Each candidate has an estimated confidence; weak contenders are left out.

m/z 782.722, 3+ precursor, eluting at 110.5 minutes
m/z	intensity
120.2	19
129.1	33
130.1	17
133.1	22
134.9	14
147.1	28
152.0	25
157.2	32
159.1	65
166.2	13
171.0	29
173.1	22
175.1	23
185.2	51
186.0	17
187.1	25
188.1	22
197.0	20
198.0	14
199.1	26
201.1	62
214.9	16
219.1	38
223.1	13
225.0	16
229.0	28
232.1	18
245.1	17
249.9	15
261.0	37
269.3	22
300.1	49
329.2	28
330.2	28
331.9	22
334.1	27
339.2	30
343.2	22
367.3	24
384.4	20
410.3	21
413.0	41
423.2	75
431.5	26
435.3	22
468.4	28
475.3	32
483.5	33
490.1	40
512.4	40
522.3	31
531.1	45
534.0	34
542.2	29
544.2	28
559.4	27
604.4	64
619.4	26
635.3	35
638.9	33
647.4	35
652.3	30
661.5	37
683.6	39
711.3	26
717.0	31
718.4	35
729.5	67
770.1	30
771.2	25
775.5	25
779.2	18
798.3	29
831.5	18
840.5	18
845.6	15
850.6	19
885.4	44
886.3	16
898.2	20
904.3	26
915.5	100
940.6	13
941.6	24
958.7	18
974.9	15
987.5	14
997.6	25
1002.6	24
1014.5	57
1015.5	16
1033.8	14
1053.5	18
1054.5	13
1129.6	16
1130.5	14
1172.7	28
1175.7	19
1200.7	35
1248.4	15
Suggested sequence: LADEAFALGGQTSAESYLVFEK
Estimated probability: 99%
Molecular formula: C106H160N24O36 | Matched intensity: 23% | Protein: Biotin-dependent acyl-coenzyme A carboxylase alpha3 subunit (accA3, I7G6G9) | Protein's organism: Mycolicibacterium smegmatis | Precursor neutral mass: 2345.144 Da | Residues the ladder does not order: L1-A2, E4-F6, G9-T12, S13-A14, S16-Y17, F20-E21
Fragment assignments:
120.2  Imm-F
129.1  y1-H2O+
147.1  y1+
157.2  a2+
185.2  b2+
300.1  b3+
423.2  y3+
522.3  y4+
619.4  a6+
635.3  y5+
647.4  b6+
718.4  b7+
831.5  b8+
850.6  y16++
885.4  y7+
886.3  y7+ M+1
1014.5  y8+
1015.5  y8+ M+1
1172.7  y10+

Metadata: The origin of the sample is Mycolicibacterium smegmatis. Sample details: material: whole cells; medium: Middlebrook 7H9; time: mid-exponential phase (OD600 0.8); genotype: nagA deletion mutant. The protein sample was treated with trypsin for digestion. What were the spectra measured on? Orbitrap Fusion. MS2 resolution: low (0.5 m/z tolerance).